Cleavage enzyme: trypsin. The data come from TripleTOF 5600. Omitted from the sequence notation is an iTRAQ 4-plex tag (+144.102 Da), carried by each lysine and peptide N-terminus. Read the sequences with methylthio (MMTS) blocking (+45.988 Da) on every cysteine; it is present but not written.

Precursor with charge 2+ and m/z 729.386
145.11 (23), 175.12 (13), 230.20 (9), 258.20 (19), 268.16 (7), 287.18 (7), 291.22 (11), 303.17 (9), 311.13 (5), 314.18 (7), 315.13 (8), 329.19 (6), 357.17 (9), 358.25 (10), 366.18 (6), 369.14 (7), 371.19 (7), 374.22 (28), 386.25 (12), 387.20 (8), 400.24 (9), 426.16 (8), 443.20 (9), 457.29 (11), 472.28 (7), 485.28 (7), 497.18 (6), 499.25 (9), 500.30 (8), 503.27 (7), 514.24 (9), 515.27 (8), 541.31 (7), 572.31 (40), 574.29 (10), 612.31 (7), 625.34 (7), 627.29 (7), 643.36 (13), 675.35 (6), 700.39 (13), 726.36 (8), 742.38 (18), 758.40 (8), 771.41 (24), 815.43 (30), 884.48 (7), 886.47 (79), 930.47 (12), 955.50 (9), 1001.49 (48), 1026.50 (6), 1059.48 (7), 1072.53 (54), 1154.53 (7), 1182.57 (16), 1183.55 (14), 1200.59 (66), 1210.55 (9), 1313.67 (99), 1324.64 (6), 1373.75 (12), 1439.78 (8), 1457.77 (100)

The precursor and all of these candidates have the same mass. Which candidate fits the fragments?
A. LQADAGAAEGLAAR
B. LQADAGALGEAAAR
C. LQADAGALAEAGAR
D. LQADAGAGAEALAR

LQADAGALAEAGAR, labeled C. The counts of b and y ions that match are 12 for A, 13 for B, 15 for C and 12 for D.

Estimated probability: 99%
Labelled peaks:
- b1, 258.20
- y3, 303.17
- y8-NH3(2+), 371.19
- y4, 374.22
- b2, 386.25
- b3, 457.29
- b4, 572.31
- y6, 574.29
- b5-H2O, 625.34
- b5, 643.36
- y8, 758.40
- b7, 771.41
- y9, 815.43
- b8, 884.48
- y10, 886.47
- y11, 1001.49
- y12, 1072.53
- y13-H2O, 1182.57
- y13-NH3, 1183.55
- y13, 1200.59
- precursor, 1457.77